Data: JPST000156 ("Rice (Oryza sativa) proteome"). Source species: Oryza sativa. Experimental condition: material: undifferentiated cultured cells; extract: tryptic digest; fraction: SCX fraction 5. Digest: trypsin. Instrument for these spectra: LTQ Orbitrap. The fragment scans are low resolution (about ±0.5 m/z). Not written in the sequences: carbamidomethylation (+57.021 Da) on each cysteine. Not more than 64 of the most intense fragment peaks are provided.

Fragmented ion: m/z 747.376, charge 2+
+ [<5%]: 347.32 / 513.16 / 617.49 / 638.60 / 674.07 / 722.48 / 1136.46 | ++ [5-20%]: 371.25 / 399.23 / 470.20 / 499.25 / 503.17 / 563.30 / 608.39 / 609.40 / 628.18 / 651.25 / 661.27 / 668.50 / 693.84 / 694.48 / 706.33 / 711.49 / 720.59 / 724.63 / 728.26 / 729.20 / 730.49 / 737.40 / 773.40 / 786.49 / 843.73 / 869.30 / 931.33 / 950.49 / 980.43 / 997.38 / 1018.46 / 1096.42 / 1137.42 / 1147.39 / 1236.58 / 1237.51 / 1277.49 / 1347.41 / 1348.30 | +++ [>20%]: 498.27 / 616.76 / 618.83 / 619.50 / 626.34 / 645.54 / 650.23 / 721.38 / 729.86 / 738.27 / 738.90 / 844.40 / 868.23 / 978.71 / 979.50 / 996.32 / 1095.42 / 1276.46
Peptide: GFGHVQFASSEEAK, confident, 99%
Mods: none | Chemical formula: C66H96N18O22 | Calculated mass: 1492.6947 Da | Share of listed intensity explained: 66% | Cleavages seen: 12 of 13 | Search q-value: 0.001 | Protein's organism: Oryza sativa | Order not fixed by the main ion series: G1-F2
Assigned peaks: 996.32 is y9, 1095.42 is y10, 498.27 is b5, 868.23 is y8, 645.54 is y12++, 721.38 is y7, 650.23 is y6, 626.34 is b6, 738.27 is prec-H2O++, 616.76 is y11++, 1276.46 is b12, 844.40 is b8, 1347.41 is b13, 470.20 is a5, 1096.42 is y10 iso1, 773.40 is b7, 399.23 is b4, 997.38 is y9 iso1, 563.30 is y5, 869.30 is y8 iso1, 931.33 is b9, 1147.39 is b11, 1277.49 is b12 iso1, 499.25 is b5 iso1, 371.25 is a4, 651.25 is y6 iso1, 608.39 is b6-H2O, 1348.30 is b13 iso1, 1018.46 is b10, 722.48 is y7 iso1, 347.32 is y3